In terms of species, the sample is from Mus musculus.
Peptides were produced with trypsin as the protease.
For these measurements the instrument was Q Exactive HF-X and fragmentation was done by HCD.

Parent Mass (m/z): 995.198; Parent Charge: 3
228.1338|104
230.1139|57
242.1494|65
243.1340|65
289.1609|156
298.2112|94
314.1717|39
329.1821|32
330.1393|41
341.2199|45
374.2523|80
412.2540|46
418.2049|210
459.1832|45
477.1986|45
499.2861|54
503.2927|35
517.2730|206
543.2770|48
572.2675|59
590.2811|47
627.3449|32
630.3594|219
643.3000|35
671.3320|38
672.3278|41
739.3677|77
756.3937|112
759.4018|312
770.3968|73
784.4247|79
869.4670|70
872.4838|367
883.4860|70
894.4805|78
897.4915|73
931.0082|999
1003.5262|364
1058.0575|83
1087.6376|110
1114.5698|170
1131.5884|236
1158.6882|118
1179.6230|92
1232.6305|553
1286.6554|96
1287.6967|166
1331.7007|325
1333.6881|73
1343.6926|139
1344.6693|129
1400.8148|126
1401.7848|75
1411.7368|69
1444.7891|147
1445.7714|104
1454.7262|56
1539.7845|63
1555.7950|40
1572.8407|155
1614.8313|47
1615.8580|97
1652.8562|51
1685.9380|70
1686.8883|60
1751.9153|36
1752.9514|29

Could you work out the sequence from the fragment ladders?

The neutral mass calculated from the precursor m/z 995.198 and charge 3+ is 2982.572 Da.

y series, read from the C-terminus, beginning at water plus a proton (19.018):
y2 289.1609: +270.1431 = perhaps N + R (order unknown)
y3 418.2049: +129.0440 = E
y4 517.2730: +99.0681 = V
y5 630.3594: +113.0864 = L/I
y6 759.4018: +129.0424 = E
y7 872.4838: +113.0820 = L/I
y8 1003.5262: +131.0424 = M
y9 1131.5884: +128.0622 = Q
y10 1232.6305: +101.0421 = T
y11 1331.7007: +99.0702 = V
y12 1444.7891: +113.0884 = L/I
y13 1572.8407: +128.0516 = Q
y14 1685.9380: +113.0973 = L/I
Last y -> MH+ (whole peptide): 1297.64 = an unread stretch

b ions, from the N-terminus, starting at a proton (1.007):
b? 298.2112: +297.2039 = an unread stretch
b? 412.2540: +114.0428 = N
b? 499.2861: +87.0321 = S
b? 627.3449: +128.0588 = Q
b? 756.3937: +129.0488 = E
b? 869.4670: +113.0733 = L/I
b? 1411.7368: +542.2698 = an unread stretch
b? 1539.7845: +128.0477 = Q
b? 1652.8562: +113.0717 = L/I

b 869.4670 plus y 1685.9380 differs from the neutral mass plus two protons by 429.18 = an unread stretch

Reading, N- to C-terminus: (297.2039 Da)NSQEL(429.18 Da)LQLVTQMLELVE(270.1431 Da) (unresolved stretches are given as masses). L stands for leucine or isoleucine, which have the same mass.

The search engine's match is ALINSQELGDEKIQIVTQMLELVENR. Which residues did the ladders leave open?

- ALI: calculated 297.205, observed 297.2039
- GDEK: calculated 429.186, observed 429.18
- NR: calculated 270.144, observed 270.1431
Whole peptide: calculated 2982.570 Da, measured 2982.572.

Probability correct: 99%
Fragment matches: 1232.6305 (y10), 872.4838 (y7), 1003.5262 (y8), 1331.7007 (y11), 759.4018 (y6), 1131.5884 (y9), 630.3594 (y5), 418.2049 (y3), 517.2730 (y4), 1114.5698 (y9-17), 289.1609 (y2), 1572.8407 (y13), 1444.7891 (y12), 1343.6926 (y23^2+), 756.3937 (b7), 228.1338 (IN internal), 1286.6554 (y22^2+), 298.2112 (b3), 1058.0575 (y18^2+), 739.3677 (b7-17), 770.3968 (b14^2+), 1685.9380 (y14), 869.4670 (b8), 1411.7368 (b13), 242.1494 (IQ internal), 243.1340 (EL internal), 1539.7845 (b14), 230.1139 (TQ internal), 499.2861 (b5), 1652.8562 (b15), 412.2540 (b4), 341.2199 (LIN internal), 459.1832 (NSQE internal), 330.1393 (NSQ internal), 1555.7950 (y13-17), 627.3449 (b6), 329.1821 (VTQ internal)